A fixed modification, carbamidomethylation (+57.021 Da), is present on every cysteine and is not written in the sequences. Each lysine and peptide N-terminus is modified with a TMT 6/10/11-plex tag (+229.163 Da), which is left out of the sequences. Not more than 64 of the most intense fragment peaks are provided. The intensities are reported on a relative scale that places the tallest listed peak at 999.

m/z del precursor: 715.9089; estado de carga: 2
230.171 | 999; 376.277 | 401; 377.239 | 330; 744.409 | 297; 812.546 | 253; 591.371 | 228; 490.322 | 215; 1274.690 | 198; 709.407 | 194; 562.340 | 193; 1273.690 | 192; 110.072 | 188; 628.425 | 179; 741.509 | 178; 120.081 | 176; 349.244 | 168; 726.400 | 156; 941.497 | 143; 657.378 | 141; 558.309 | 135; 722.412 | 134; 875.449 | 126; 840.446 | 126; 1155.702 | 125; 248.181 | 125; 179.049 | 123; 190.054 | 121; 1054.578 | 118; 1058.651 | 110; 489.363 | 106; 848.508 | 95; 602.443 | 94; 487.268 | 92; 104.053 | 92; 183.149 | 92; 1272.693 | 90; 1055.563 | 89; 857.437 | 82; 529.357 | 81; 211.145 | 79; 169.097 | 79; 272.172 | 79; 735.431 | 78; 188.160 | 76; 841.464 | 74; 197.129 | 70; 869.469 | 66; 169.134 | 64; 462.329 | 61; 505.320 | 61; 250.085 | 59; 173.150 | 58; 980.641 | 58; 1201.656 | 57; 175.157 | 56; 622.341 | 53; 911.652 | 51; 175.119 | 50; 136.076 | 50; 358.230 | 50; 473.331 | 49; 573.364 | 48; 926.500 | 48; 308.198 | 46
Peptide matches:
1) FLTMFGEK - confident, 99%
Calculated monoisotopic mass: 1429.8045 Da; Matched intensity: 45%; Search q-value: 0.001; Peptide ends: one end was not made by the enzyme; Order not shown by the fragments: none
Explained peaks:
376.277,y_1
505.320,y_2
562.340,y_3
709.407,y_4
840.446,y_5
941.497,y_6
1054.578,y_7
377.239,b_1
490.322,b_2
591.371,b_3
722.412,b_4
869.469,b_5
926.500,b_6
573.364,b_3-H2O
349.244,a_1
462.329,a_2
104.053,immonium M
120.081,immonium F
230.171,tag ion

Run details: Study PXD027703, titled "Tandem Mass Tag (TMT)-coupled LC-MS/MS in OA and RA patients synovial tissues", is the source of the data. The material is from Homo sapiens. Sample details: run type: fraction series; material: synovial tissue; mixed groups: rheumatoid arthritis pools and osteoarthritis pools; extract: high pH reversed-phase peptide fraction. The proteins had been digested by trypsin. MS/MS on Q Exactive, fragmentation by HCD.